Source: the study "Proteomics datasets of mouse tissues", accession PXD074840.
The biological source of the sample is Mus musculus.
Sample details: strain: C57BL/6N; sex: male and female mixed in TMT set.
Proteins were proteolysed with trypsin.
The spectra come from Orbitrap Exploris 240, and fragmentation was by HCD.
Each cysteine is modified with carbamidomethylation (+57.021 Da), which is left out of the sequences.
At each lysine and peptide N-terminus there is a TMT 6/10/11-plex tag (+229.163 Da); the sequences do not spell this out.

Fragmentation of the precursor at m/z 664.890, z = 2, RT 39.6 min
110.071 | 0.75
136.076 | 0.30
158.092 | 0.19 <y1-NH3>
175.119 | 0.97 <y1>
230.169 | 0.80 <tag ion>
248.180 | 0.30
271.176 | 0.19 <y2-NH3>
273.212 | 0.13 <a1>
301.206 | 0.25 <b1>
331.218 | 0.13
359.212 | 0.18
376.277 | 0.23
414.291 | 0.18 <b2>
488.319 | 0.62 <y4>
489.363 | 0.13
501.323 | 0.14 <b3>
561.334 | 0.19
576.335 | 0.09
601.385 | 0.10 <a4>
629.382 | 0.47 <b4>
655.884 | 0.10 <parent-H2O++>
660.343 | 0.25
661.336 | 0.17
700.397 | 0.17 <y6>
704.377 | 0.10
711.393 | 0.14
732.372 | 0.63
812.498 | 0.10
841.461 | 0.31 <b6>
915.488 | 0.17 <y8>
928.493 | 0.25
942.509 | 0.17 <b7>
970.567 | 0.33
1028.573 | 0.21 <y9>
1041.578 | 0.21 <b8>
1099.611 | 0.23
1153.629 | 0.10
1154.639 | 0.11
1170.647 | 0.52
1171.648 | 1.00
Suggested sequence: ALSQPDTVLR
Match confidence: 0.99
PTMs: only the fixed ones
Formula: C55[13C]4H102N15[15N]O18
Calculated mass: 1327.7663 Da
Explained intensity: 46%
Cleavages seen: 8 of 9
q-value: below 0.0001
Protein: Ribonuclease inhibitor (Rnh1, Q91VI7)
Position in protein: 359-368
Neutral mass: 1327.765 Da